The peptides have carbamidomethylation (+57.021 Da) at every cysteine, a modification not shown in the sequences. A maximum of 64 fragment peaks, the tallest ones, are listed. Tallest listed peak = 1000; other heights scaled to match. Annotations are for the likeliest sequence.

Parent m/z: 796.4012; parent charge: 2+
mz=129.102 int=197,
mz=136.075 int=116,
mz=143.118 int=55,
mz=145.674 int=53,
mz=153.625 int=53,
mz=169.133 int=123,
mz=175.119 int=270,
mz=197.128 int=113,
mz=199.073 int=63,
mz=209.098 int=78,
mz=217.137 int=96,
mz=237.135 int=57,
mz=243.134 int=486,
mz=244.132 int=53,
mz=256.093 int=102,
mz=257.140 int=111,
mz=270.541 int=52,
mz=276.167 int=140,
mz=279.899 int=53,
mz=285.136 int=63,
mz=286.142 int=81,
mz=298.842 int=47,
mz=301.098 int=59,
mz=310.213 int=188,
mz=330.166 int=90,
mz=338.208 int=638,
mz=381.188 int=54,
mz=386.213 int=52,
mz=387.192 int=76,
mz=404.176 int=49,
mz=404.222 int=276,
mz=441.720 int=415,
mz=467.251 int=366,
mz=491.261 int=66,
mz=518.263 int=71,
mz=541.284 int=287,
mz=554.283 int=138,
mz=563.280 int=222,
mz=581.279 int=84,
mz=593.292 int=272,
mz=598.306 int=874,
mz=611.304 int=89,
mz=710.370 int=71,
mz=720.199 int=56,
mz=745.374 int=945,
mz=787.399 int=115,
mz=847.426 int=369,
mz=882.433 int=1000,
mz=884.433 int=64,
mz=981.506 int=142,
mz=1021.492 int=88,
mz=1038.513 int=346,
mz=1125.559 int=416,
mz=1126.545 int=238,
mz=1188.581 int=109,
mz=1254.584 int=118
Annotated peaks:
175.119: y1+
276.167: y2+
404.222: y3+
541.284: y4+
598.306: y5+
745.374: y6+
882.433: y7+
441.720: y7++
981.506: y8+
491.261: y8++
1038.513: y9+
1125.559: y10+
563.280: y10++
1254.584: y11+
338.208: b3+
467.251: b4+
554.283: b5+
611.304: b6+
710.370: b7+
847.426: b8+
1188.581: b11+
386.213: y3-H2O+
581.279: y5-NH3+
1021.492: y9-NH3+
593.292: b6-H2O+
197.128: a2+
310.213: a3+
787.399: p-H2O++
237.135: int VH
243.134: int LE
257.140: int HF-CO
285.136: int HF
330.166: int LES
381.188: int SGVH
Assignment: [-17.0265]-QLLESGVHFGHQTR (firm)
Mods: cyclisation to pyroglutamate on the N-terminus | Calculated mass: 1590.7903 Da | Precursor error: -1.5 ppm | Bond coverage: 11 of 13 | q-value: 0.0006 | Measured neutral mass: 1590.788 Da | Order not shown by the fragments: Q1-L3

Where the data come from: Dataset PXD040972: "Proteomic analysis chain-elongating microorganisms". Cell pellets lysed by bead beating in TEAB/NaDOC/B-PER, TCA precipitation, reduction, alkylation, trypsin digestion, HLB SPE; nanoLC C18 (EASY-nLC 1200) with Q Exactive Plus Orbitrap, DDA top 10, label-free quantification. The sample: organism: Clostridium kluyveri-dominated enrichment culture; material: cell pellet; medium: mineral medium. Protein cleavage by trypsin. The method of fragmentation was HCD.